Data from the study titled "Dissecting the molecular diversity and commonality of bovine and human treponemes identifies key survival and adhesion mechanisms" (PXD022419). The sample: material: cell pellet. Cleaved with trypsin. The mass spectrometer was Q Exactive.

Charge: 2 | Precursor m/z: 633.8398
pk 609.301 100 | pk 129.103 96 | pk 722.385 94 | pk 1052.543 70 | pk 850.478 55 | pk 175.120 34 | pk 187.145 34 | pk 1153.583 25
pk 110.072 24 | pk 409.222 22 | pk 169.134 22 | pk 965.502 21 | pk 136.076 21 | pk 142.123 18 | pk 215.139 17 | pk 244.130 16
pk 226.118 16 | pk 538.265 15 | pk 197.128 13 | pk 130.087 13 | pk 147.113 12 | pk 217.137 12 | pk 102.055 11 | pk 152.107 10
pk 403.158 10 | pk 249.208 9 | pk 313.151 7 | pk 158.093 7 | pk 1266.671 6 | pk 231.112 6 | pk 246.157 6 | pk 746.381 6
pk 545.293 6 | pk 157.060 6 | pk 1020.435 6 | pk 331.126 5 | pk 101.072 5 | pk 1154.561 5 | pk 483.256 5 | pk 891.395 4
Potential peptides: {"LTSDKLAEYAR": 0.99}
Elemental formula: C55H91N15O19 | Bonds covered: 10 of 10 | Observed mass: 1265.665 Da
Matched peaks:
609.301	y5
722.385	y6
1052.543	y9
850.478	y7
175.120	y1
187.145	a2
1153.583	y10
409.222	y3
965.502	y8
136.076	Imm-Y
215.139	b2
244.130	internal DK
538.265	y4
197.128	b2-H2O
102.055	Imm-E
158.093	y1-NH3
1266.671	p
246.157	y2
545.293	b5
483.256	y8(2+)